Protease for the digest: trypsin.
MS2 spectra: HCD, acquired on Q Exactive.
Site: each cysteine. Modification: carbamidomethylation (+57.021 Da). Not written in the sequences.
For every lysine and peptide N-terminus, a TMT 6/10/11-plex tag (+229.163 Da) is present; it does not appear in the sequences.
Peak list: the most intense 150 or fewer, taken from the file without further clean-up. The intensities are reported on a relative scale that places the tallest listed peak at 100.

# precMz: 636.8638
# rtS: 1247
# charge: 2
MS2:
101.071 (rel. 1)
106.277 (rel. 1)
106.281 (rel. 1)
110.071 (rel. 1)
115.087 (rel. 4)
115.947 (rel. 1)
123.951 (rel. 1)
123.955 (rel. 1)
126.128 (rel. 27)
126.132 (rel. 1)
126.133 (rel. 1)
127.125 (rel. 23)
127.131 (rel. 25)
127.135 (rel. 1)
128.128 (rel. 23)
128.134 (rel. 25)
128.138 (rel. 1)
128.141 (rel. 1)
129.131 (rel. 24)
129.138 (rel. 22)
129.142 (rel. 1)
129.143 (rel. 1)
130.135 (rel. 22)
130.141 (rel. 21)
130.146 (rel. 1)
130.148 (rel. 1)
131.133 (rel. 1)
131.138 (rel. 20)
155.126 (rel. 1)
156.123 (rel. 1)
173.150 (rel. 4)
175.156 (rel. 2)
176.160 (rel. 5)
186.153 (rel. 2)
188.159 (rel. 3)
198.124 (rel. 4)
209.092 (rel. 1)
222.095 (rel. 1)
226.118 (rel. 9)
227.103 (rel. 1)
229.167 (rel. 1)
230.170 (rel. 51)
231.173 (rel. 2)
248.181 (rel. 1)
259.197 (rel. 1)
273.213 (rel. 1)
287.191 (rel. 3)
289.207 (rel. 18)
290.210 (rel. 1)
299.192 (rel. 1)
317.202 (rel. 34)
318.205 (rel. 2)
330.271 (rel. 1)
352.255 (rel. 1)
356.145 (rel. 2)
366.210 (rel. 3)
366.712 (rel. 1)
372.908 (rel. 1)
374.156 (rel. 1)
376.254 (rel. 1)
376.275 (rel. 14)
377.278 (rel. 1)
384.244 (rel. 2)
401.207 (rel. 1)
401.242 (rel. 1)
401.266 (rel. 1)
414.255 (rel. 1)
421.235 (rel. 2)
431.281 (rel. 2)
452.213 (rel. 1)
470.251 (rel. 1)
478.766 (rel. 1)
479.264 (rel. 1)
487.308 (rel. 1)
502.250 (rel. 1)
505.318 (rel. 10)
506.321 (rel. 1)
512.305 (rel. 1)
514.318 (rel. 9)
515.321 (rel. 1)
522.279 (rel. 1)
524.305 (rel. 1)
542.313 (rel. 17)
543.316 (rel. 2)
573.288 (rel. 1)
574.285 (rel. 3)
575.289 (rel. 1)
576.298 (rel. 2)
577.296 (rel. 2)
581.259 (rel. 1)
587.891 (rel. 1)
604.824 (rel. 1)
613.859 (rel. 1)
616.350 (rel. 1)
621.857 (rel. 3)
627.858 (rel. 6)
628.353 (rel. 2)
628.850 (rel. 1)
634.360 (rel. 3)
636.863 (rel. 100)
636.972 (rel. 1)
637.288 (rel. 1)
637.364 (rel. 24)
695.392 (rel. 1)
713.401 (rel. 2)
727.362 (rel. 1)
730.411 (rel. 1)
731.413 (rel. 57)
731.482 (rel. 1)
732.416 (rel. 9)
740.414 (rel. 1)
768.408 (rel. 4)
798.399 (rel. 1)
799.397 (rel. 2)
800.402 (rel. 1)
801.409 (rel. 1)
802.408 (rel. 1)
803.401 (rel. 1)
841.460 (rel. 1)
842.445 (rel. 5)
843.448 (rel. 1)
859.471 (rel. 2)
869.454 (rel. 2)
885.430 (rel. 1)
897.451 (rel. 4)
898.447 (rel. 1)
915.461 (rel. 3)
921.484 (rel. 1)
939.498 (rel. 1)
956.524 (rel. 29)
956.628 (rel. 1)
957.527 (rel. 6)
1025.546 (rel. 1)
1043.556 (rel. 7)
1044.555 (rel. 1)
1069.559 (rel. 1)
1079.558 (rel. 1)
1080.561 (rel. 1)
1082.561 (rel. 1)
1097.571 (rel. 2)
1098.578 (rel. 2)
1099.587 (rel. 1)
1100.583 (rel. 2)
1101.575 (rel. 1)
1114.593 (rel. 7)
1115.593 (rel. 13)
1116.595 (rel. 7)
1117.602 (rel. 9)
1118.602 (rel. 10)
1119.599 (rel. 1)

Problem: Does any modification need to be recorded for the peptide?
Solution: Negative.

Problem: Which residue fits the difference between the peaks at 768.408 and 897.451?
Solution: A gap of 129.043 fits glutamate (E), residue mass 129.043.

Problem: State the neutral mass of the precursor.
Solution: A neutral mass of 1271.713 Da follows from (m/z − 1.00728) × 2.

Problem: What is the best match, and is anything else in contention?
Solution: SPQPEEK 99%

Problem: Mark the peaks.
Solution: 376.275 (y1); 505.318 (y2); 634.360 (y3); 731.413 (y4); 366.210 (y4++); 859.471 (y5); 956.524 (y6); 478.766 (y6++); 317.202 (b1); 414.255 (b2); 542.313 (b3); 768.408 (b5); 897.451 (b6); 487.308 (y2-H2O); 616.350 (y3-H2O); 713.401 (y4-H2O); 841.460 (y5-H2O); 842.445 (y5-NH3); 421.235 (y5-H2O++); 939.498 (y6-NH3); 470.251 (y6-NH3++); 524.305 (b3-H2O); 289.207 (a1); 514.318 (a3); 740.414 (a5); 869.454 (a6); 627.858 (prec-H2O++); 636.863 (prec++); 198.124 (int PQ-CO); 209.092 (int PE-H2O); 226.118 (int PQ); 227.103 (int PE); 356.145 (int PEE); 452.213 (int PQPE); 581.259 (int PQPEE); 101.071 (Imm-Q); 230.170 (whole tag); 126.128 (reporter ion); 126.132 (reporter ion); 126.133 (reporter ion); 127.125 (reporter ion); 127.131 (reporter ion); 127.135 (reporter ion); 128.128 (reporter ion); 128.134 (reporter ion); 128.138 (reporter ion); 128.141 (reporter ion); 129.131 (reporter ion); 129.138 (reporter ion); 129.142 (reporter ion); 129.143 (reporter ion); 130.135 (reporter ion); 130.141 (reporter ion); 130.146 (reporter ion); 130.148 (reporter ion); 131.133 (reporter ion); 131.138 (reporter ion); 231.173 (whole tag iso1); 290.210 (a1 iso1); 318.205 (b1 iso1); 366.712 (y4++ iso1); 377.278 (y1 iso1); 479.264 (y6++ iso1); 506.321 (y2 iso1); 515.321 (a3 iso1); 543.316 (b3 iso1); 637.364 (prec++ iso1); 732.416 (y4 iso1); 843.448 (y5-NH3 iso1); 898.447 (b6 iso1); 957.527 (y6 iso1)

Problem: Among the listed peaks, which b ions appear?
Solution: b1, b2, b3, b5 and b6.